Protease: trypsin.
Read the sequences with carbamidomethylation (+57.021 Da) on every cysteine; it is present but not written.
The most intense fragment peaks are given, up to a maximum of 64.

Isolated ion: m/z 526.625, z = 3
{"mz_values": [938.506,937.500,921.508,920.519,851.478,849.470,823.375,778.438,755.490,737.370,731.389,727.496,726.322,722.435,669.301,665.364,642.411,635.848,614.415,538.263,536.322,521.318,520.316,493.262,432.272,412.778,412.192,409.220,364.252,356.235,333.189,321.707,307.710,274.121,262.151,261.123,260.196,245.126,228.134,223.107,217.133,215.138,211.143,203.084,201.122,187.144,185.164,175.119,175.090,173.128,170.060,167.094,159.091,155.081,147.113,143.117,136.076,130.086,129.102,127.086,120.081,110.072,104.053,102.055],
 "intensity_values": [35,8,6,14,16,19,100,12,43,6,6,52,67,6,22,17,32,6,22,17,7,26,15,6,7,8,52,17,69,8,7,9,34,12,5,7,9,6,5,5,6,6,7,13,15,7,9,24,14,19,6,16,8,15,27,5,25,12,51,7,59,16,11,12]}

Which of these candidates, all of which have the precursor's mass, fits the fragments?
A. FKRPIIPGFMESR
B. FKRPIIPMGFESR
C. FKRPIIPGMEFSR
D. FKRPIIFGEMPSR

C; FKRPIIPGMEFSR. b and y ions matched to peaks: 10 for A, 10 for B, 12 for C and 8 for D.

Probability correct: 99%
Peak labels:
- y7, 823.38
- y6, 726.32
- imm. F, 120.08
- y7^2, 412.19
- a6, 727.50
- b6, 755.49
- b5, 642.41
- y1, 175.12
- a5, 614.42
- y5, 669.30
- y3, 409.22
- y4, 538.26
- imm. E, 102.06
- imm. M, 104.05
- b5^2, 321.71
- b3, 432.27
- y4-17^2, 261.12
- y2-17, 245.13
- y2, 262.15